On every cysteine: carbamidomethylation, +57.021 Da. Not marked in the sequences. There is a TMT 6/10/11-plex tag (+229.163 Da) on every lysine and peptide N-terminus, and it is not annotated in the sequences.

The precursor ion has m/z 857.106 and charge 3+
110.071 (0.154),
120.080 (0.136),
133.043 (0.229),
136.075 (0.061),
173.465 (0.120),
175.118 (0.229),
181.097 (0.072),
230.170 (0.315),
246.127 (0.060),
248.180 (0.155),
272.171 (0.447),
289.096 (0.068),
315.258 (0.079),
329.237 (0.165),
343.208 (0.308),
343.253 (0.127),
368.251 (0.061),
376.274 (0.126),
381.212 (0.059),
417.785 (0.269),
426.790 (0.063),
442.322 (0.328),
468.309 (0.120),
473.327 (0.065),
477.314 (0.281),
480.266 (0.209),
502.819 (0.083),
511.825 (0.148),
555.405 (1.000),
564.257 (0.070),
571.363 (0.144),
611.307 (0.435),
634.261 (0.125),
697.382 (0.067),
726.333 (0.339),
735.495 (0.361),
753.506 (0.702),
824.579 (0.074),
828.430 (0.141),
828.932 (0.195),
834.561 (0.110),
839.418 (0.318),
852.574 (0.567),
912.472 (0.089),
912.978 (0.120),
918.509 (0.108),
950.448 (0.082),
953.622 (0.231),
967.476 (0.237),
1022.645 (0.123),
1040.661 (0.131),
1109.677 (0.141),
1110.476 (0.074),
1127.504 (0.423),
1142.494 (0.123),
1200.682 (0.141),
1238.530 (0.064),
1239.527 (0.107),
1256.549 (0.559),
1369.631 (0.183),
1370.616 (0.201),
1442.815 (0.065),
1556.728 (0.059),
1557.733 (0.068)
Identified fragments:
175.118: y1 +R
272.171: y2 +P
343.208: y3 +A
480.266: y4 +H
611.307: y5 +M
726.333: y6 +D
839.418: y7 +L
967.476: y8 +Q
1127.504: y9 +C
564.257: y9 2+
1256.549: y10 +E
1369.631: y11 +I
329.237: b1 +V
442.322: b2 +I
555.405: b3 +L
753.506: b5 +PT
852.574: b6 +V
953.622: b7 +T
1040.661: b8 +S
1200.682: b9 +C
1442.815: b11 +IE
950.448: y8-NH3
1110.476: y9-NH3
1238.530: y10-H2O
1239.527: y10-NH3
735.495: b5-H2O
834.561: b6-H2O
1022.645: b8-H2O
824.579: a6
289.096: internal CQ
110.071: imm(H)
133.043: imm(C(cam))
230.170: intact tag
Hits:
1. VILPTVTSCIECQLDMHAPR: 99%
Elemental formula: C107[13C]4H186N29[15N]O33S3 | Monoisotopic mass: 2568.3065 Da | Intensity explained: 71% | Bonds covered: 18 of 19 | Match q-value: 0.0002 | Protein's organism: Chaetomium thermophilum | Precursor neutral mass: 2568.296 Da

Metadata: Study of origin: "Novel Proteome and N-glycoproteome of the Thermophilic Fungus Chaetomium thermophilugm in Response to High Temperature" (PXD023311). Derived from Thermochaetoides thermophila. Experimental condition: strain: CGMCC 3.17990; material: mycelium; medium: CCM medium; time: 3 days growth; temperature: 30, 50 and 55 °C mixed in one TMT set; fraction: 14. Proteins were digested with trypsin. The mass spectrometer used was Q Exactive Plus, with HCD as the fragmentation method.